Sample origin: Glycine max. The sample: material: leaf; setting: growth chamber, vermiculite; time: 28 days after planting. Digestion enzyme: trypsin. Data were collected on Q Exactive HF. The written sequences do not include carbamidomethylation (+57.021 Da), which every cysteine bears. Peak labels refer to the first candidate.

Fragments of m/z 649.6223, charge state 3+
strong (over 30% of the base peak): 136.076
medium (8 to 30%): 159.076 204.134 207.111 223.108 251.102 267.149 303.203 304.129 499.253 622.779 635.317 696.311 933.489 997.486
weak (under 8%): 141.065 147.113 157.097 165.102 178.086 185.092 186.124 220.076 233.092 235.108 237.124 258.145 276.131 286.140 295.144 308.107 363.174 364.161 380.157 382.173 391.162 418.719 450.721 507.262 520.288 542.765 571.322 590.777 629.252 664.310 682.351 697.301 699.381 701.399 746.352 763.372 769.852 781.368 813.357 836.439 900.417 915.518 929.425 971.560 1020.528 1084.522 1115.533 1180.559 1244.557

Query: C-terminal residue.
Lysine [K].

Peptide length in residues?
Its length is 18 residues.

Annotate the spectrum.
{"Imm-Y": 136.076, "b(2)-H2O": 141.065, "y(1)": 147.113, "VG internal": 157.097, "b(2)": 159.076, "SP internal": 185.092, "y(2)-H2O": 186.124, "y(2)": 204.134, "SF-CO internal": 207.111, "YS-CO internal": 223.108, "YS-H2O internal": 233.092, "SF internal": 235.108, "YS internal": 251.102, "FF-CO internal": 267.149, "FF internal": 295.144, "y(3)": 303.203, "b(3)-H2O": 304.129, "FC internal": 308.107, "b(4)-H2O": 391.162, "y(9)-CH4SO++": 418.719, "y(9)++": 450.721, "y(10)++": 499.253, "y(5)": 507.262, "y(11)++": 542.765, "y(7)-CH4SO": 571.322, "y(12)-CH4SO++": 590.777, "y(12)++": 622.779, "y(7)": 635.317, "y(13)-CH4SO++": 664.310, "y(13)++": 696.311, "y(8)-CH4SO": 699.381, "y(8)-NH3": 746.352, "y(8)": 763.372, "y(14)++": 769.852, "y(15)-CH4SO++": 781.368, "y(15)++": 813.357, "y(9)-CH4SO": 836.439, "y(10)-CH4SO": 933.489, "y(10)": 997.486, "y(11)-CH4SO": 1020.528, "y(11)": 1084.522, "y(12)-CH4SO": 1180.559, "y(12)": 1244.557}

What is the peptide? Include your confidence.
GTYSFFCSPHQGAGM[Oxidation]VGK [99%]

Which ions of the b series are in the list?
b2.

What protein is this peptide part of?
Plastocyanin (LOC100306554, I1JSY7), residues 144 to 161 (not unique: other genes encoding it, 1).

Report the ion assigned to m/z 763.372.
The peak at m/z 763.372 is y(8): the last 8 residues (QGAGMVGK), charge 1+.

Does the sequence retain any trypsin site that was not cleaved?
No missed cleavages.